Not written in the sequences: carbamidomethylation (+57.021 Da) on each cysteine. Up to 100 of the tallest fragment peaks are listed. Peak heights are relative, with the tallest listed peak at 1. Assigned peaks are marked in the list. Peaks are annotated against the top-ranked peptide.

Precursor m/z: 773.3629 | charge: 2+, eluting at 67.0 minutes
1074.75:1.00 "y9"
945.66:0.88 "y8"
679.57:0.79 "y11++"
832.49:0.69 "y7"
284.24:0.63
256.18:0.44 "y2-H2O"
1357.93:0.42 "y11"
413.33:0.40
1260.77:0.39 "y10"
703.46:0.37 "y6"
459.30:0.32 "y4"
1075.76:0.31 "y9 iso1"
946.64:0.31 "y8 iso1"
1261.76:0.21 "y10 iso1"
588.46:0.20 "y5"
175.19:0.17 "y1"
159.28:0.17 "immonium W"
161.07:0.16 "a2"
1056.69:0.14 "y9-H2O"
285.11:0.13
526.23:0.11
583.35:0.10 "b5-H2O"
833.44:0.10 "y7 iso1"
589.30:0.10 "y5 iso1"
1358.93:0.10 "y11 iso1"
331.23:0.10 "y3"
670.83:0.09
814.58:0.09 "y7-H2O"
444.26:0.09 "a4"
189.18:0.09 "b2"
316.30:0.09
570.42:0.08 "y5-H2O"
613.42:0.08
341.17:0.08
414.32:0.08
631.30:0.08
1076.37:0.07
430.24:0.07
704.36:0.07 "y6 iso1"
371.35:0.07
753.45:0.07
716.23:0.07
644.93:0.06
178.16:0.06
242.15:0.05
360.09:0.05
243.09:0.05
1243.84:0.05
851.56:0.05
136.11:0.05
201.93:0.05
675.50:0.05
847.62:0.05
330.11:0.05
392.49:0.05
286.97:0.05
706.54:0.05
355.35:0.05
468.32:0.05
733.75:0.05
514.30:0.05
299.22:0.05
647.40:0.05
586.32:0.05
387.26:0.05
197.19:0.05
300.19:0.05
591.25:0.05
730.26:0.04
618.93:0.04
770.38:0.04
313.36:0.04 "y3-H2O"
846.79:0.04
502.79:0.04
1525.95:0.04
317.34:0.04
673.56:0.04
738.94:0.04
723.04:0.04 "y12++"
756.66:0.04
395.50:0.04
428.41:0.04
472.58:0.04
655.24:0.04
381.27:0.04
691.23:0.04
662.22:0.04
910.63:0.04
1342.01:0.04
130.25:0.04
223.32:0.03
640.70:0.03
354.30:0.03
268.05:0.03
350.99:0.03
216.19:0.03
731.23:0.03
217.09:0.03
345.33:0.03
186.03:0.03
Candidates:
* TSPWELEDEQGVR	0.99
Precursor mass error: +0.4 ppm
Explained intensity: 64%
Cleavages seen: 11 of 12
Protein: Ornithine aminotransferase, putative (DR_1415, Q9RUH1)
Protein positions: 76-88
Neutral mass: 1544.711 Da
Residues whose order the peaks leave open: G11-V12

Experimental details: The sample under study is from Deinococcus radiodurans R1 = ATCC 13939 = DSM 20539. Sample conditions: strain: R1 (ATCC 13939); material: whole-cell lysate; genotype: wild type; treatment: 8-oxoG-modified RNA bait; medium: TGY; time: harvested at OD600 0.8; extract: RNA affinity pull-down eluate. Proteolysis was carried out with trypsin. Fragmentation by HCD. Fragment m/z values are accurate only to about 0.5.